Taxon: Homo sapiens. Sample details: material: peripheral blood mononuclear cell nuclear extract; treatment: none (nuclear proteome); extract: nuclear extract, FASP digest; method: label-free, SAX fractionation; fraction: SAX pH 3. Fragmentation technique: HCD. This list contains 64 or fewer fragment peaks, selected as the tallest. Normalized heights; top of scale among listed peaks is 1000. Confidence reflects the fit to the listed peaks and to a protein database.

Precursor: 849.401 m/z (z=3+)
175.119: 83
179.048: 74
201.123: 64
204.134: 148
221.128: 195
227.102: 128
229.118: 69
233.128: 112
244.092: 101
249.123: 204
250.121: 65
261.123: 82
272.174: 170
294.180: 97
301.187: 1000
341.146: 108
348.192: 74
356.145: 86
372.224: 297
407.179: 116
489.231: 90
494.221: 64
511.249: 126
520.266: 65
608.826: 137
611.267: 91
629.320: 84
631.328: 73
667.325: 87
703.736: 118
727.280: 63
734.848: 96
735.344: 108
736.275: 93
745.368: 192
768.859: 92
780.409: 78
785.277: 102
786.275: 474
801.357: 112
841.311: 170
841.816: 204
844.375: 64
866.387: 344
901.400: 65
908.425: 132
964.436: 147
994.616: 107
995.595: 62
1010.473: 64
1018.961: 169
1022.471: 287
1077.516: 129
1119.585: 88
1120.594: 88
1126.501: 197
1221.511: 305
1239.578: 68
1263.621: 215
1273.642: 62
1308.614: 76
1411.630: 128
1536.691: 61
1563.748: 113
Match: LGPENPEEPYLDGINYNC[+57.0215]VAPGK 99%
Modifications: carbamidomethylation on C18 | Calculated mass: 2545.1795 Da | Matched intensity: 37% | Protein match: Structural maintenance of chromosomes protein 1A (SMC1A, Q14683) | Position in protein: 1098-1120 | Species: Homo sapiens | Precursor neutral mass: 2545.181 Da | Order not fixed by the main ion series: L1-N5, P6-E8, P9-Y10, D12-G13, C18-V19, G22-K23
What each peak is: y(2) at 204.134, y(3) at 301.187, PEN internal at 341.146, PEE internal at 356.145, y(4) at 372.224, PYLD internal at 489.231, b(5)-NH3 at 494.221, b(5) at 511.249, y(6) at 631.328, y(7) at 745.368, b(8) at 866.387, y(8) at 908.425, y(9) at 1022.471, b(10) at 1126.501, b(11) at 1239.578, b(13) at 1411.630